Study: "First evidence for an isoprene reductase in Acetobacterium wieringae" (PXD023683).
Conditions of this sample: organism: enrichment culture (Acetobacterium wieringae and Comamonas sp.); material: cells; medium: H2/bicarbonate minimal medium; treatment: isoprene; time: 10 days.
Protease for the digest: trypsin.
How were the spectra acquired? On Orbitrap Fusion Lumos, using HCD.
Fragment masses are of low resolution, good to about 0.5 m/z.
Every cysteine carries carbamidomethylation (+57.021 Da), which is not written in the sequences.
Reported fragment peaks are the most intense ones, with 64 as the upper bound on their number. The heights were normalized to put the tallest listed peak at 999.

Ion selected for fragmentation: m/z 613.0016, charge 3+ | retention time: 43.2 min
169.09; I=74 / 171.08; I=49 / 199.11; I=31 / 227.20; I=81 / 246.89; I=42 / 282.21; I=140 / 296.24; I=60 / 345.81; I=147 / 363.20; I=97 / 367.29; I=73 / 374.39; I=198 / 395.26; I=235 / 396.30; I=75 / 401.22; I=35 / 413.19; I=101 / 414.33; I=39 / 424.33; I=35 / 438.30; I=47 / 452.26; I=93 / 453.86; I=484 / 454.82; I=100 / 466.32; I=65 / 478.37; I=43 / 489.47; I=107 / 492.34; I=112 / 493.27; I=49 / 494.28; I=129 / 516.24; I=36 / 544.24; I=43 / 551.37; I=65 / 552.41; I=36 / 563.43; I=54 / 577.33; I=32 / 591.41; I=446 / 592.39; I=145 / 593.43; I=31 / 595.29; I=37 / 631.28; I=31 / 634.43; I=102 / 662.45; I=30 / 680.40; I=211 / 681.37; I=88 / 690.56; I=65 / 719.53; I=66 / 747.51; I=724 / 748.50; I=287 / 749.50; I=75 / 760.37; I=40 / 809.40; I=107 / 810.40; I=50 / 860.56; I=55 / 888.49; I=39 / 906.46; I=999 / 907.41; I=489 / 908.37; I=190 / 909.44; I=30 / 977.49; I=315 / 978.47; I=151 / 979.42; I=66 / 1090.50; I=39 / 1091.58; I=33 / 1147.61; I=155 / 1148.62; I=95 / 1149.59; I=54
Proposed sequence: PALLPVVGIAPEWMSEK
Estimated probability: 99%
Matched intensity: 79%
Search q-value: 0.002
Neutral mass: 1835.983 Da
Termini: one end was not made by the enzyme
Residues the ladder does not order: P1-A2, S15-K17
Fragment matches:
169.09; I=74 b2 / 171.08; I=49 ? / 199.11; I=31 ? / 227.20; I=81 ? / 246.89; I=42 ? / 282.21; I=140 b3 / 296.24; I=60 ? / 345.81; I=147 b7 2+ / 363.20; I=97 y3 / 367.29; I=73 a4 / 374.39; I=198 b8 2+ / 395.26; I=235 b4 / 396.30; I=75 b4 13C / 401.22; I=35 ? / 413.19; I=101 ? / 414.33; I=39 ? / 424.33; I=35 ? / 438.30; I=47 ? / 452.26; I=93 ? / 453.86; I=484 y7 2+ / 454.82; I=100 ? / 466.32; I=65 b10 2+ / 478.37; I=43 ? / 489.47; I=107 y8 2+ / 492.34; I=112 b5 / 493.27; I=49 b5 13C / 494.28; I=129 y4 / 516.24; I=36 ? / 544.24; I=43 ? / 551.37; I=65 ? / 552.41; I=36 ? / 563.43; I=54 a6 / 577.33; I=32 ? / 591.41; I=446 b6 / 592.39; I=145 b6 13C / 593.43; I=31 ? / 595.29; I=37 ? / 631.28; I=31 ? / 634.43; I=102 ? / 662.45; I=30 ? / 680.40; I=211 y5 / 681.37; I=88 y5 13C / 690.56; I=65 b7 / 719.53; I=66 ? / 747.51; I=724 b8 / 748.50; I=287 b8 13C / 749.50; I=75 ? / 760.37; I=40 ? / 809.40; I=107 y6 / 810.40; I=50 y6 13C / 860.56; I=55 b9 / 888.49; I=39 y7-H2O / 906.46; I=999 y7 / 907.41; I=489 y7 13C / 908.37; I=190 ? / 909.44; I=30 ? / 977.49; I=315 y8 / 978.47; I=151 y8 13C / 979.42; I=66 ? / 1090.50; I=39 y9 / 1091.58; I=33 y9 13C / 1147.61; I=155 y10 / 1148.62; I=95 y10 13C / 1149.59; I=54 ?